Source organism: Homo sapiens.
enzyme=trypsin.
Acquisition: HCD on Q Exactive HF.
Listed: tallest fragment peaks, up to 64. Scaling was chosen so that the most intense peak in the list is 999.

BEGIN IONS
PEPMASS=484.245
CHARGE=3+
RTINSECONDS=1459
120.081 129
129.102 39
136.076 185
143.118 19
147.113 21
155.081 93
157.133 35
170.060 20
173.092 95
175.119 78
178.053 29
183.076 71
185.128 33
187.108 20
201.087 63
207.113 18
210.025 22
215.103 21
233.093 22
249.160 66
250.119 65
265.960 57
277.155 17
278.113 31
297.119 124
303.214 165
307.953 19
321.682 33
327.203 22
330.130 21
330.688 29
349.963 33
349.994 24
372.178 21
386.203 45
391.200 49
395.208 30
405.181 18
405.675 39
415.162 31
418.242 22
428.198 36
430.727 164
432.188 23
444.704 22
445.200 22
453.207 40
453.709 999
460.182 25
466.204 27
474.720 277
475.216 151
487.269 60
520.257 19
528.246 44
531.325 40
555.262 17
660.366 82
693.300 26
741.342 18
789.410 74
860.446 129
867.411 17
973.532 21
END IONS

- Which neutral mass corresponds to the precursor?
  With 1.00728 as the proton mass, (m/z − 1.00728) × 3 = 1449.713 Da.

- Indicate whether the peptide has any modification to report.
  No reportable modification.

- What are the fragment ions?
  y1 +R = 175.119; y2 +K = 303.214; y3 +D = 418.242; y4 +L = 531.325; y5 +E = 660.366; y5 2+ = 330.688; y6 +E = 789.410; y6 2+ = 395.208; y7 +A = 860.446; y7 2+ = 430.727; y8 +I = 973.532; y8 2+ = 487.269; b2 +EA = 201.087; y5-H2O 2+ = 321.682; y6-H2O 2+ = 386.203; b2-H2O = 183.076; b3-H2O = 297.119; b4-H2O = 460.182; a2 = 173.092; int AEE = 330.130; int EEL = 372.178; int NYI = 391.200; Imm-Y = 136.076

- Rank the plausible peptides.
  #1 EANYIAEELDKR	99%